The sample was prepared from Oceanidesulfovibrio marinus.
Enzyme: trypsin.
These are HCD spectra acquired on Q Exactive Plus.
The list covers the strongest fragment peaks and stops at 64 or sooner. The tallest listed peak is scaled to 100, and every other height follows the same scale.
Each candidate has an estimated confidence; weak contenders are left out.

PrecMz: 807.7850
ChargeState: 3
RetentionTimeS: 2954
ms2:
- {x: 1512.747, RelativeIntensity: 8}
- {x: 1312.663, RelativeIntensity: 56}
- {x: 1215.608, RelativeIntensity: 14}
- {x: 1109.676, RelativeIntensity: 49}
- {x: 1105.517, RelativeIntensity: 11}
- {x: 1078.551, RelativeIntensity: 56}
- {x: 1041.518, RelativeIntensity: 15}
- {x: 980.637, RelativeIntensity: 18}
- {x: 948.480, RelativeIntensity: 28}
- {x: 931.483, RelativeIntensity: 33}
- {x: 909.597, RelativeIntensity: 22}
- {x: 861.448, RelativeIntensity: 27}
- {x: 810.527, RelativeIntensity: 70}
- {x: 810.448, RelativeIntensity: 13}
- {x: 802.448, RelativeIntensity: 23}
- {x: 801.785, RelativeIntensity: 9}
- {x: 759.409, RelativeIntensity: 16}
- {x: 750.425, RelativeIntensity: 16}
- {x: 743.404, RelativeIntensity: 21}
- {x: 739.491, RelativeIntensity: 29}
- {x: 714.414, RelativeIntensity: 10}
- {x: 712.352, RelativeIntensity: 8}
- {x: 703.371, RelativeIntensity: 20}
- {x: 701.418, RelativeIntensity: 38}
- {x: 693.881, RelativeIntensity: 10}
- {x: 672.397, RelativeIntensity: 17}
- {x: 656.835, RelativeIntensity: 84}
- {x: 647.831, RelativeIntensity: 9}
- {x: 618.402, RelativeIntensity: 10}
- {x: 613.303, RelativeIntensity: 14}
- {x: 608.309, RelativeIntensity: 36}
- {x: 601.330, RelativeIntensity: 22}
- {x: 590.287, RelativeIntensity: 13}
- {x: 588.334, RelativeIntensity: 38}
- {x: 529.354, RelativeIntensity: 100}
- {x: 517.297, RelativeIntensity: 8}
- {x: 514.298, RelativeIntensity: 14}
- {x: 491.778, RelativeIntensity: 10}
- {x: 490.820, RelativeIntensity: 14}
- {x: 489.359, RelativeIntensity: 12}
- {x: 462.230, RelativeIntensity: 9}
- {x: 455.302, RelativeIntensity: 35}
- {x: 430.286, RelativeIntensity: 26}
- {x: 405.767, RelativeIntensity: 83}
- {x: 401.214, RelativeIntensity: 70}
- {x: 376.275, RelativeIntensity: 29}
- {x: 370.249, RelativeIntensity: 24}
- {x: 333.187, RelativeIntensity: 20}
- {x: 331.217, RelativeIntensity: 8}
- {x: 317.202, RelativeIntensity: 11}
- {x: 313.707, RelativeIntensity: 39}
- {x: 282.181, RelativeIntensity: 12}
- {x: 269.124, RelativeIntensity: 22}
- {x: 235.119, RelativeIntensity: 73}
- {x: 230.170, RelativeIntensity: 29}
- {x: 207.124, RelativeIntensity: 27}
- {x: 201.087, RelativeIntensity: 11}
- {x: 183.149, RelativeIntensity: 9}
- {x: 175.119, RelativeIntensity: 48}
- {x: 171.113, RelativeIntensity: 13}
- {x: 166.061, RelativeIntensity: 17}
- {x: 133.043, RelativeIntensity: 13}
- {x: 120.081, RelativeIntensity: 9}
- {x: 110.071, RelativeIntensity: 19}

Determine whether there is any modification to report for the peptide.
Yes. On the peptide: a TMT 6/10/11-plex tag on the N-terminus.

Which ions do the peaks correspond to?
110.071	imm. H
120.081	imm. F
171.113	int AV
175.119	y1+
201.087	int AE
207.124	int PH-CO
230.170	cleaved tag
235.119	int PH
282.181	int PIA
317.202	b1+
333.187	y3+
430.286	b2+
462.230	y4+
529.354	b3+
590.287	y5+
608.309	y10++
647.831	y11-H2O++
656.835	y11++
672.397	b11++
703.371	y6+
712.352	y12-H2O++
739.491	b5+
801.785	prec-H2O+++
802.448	y7+
810.448	b13++
810.527	b6+
909.597	b7+
931.483	y8+
980.637	b8+
1078.551	y9+
1109.676	b9+
1215.608	y10+
1312.663	y11+
1512.747	y13+

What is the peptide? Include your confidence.
[+229.1629]-SIVPIAVAEPHFEVLQETGR
ID confidence: secure
Alternative assignments: none close

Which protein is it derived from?
MEMO1 family protein DQK91_09800 (amrB, A0A6P1ZI51), residues 146 to 165.

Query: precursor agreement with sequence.
The error is +2.7 ppm, given a calculated m/z of 807.7828.